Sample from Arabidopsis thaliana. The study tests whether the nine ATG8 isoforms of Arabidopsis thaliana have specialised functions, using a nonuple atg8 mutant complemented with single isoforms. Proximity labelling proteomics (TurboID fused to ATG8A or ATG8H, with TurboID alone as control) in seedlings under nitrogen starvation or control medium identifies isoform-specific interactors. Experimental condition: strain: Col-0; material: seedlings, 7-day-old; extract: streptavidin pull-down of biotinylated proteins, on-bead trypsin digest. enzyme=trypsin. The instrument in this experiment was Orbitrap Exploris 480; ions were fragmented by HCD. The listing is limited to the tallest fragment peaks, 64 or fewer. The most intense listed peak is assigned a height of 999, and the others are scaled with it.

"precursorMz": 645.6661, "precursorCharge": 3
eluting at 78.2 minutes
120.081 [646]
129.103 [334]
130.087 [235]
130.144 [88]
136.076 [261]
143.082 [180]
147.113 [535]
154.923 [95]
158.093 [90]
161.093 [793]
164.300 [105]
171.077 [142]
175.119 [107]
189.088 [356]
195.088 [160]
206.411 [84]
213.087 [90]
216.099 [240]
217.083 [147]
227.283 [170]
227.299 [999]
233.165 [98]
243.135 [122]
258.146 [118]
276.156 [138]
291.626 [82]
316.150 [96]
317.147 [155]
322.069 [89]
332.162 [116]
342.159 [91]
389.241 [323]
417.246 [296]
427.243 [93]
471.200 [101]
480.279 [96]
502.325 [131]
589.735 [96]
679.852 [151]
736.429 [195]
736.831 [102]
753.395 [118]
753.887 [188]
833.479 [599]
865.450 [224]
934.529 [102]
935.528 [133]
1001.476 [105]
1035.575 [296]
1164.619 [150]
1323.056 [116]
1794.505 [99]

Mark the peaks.
147.11: y1 +K; 276.16: y2 +E; 389.24: y3 +L; 502.33: y4 +I; 736.43: y6 +SF; 833.48: y7 +P; 417.25: y7^2; 934.53: y8 +T; 1035.58: y9 +T; 1164.62: y10 +E; 679.85: y12^2 +GH; 753.40: y13^2 +F; 189.09: b2 +TS; 317.15: b3 +Q; 1001.48: b9; 129.10: y1-H2O; 130.09: y1-NH3; 258.15: y2-H2O; 865.45: y15-NH3^2; 171.08: b2-H2O; 161.09: a2; 195.09: internal GH; 216.10: internal SQ; 243.14: internal LE; 332.16: internal PSF; 342.16: internal FGH; 471.20: internal FGHE; 120.08: imm. F

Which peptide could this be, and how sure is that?
TSQLFGHETTPSFILEK [99%]

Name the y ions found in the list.
y1, y2, y3, y4, y6, y7, y8, y9, y10, y12 and y13.

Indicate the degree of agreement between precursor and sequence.
Theory gives m/z 645.6668; the error is then -1.1 ppm.

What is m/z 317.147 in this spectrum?
m/z 317.147: b3, the first 3 residues (TSQ), charge 1+.